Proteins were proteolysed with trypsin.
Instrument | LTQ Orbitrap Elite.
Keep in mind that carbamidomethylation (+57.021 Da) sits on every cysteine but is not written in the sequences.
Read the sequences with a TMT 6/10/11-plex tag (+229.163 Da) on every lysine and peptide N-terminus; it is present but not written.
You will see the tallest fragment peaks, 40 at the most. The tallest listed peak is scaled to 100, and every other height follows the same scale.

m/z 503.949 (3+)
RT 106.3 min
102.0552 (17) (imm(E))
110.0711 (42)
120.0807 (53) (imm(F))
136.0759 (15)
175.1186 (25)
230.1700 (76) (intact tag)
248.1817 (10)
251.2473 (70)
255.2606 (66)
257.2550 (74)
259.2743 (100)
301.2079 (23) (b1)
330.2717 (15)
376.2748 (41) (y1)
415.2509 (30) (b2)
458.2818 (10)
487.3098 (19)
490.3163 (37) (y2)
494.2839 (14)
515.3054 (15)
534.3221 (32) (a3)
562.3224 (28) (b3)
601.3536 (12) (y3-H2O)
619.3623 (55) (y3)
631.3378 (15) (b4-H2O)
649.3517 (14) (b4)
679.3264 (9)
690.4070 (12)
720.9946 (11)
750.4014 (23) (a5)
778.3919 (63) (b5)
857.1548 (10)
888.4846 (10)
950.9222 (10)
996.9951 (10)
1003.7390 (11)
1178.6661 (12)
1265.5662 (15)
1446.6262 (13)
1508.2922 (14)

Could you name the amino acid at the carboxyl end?
Lysine (K)

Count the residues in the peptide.
9 residues long.

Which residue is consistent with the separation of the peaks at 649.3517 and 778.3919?
A gap of 129.0402 fits glutamate (E), residue mass 129.0426.

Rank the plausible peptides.
ANFSEIENK
Match probability: 99%

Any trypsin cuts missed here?
It has none.

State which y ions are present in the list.
y1, y2 and y3.

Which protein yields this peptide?
ADP-ribosylation factor GTPase-activating protein 2/3 (MGAL_10B027354, A0A8B6GV74), residues 241 to 249.

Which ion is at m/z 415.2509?
Peak at m/z 415.2509, assigned b2: the first 2 residues (AN), charge 1+.